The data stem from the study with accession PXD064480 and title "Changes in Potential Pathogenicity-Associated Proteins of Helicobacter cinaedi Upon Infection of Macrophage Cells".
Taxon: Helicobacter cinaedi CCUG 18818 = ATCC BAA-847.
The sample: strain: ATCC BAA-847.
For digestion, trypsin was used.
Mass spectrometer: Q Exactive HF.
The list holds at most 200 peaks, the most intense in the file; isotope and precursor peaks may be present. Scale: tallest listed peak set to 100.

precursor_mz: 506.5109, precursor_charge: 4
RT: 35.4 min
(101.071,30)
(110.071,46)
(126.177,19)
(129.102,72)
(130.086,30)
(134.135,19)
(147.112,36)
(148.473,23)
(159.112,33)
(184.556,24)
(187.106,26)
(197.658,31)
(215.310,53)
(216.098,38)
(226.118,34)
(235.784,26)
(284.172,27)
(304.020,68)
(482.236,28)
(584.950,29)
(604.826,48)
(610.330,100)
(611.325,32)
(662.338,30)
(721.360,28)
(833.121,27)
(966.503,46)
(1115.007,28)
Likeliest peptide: VSSQNLADNKDIQPTQHK
Estimated confidence: very likely, 90%
Next best: nothing close
Modified residues: none | Calculated monoisotopic mass: 2022.0130 Da | Mass error: +0.7 ppm | Intensity explained: 64% | Backbone bonds with an ion: 7 of 17 | Residues the ladder does not order: V1-S2, S3-A7, N9-K10, D11-Q13, P14-Q16
Peak identities: 101.071 immonium Q, 110.071 immonium H, 129.102 y1-H2O+, 130.086 y1-NH3+, 147.112 y1+, 159.112 a2+, 187.106 b2+, 216.098 int SQ, 226.118 int QP, 284.172 y2+, 604.826 y10++, 610.330 y5+, 611.325 b6-H2O+, 662.338 y11++, 721.360 y6-NH3+, 966.503 y8+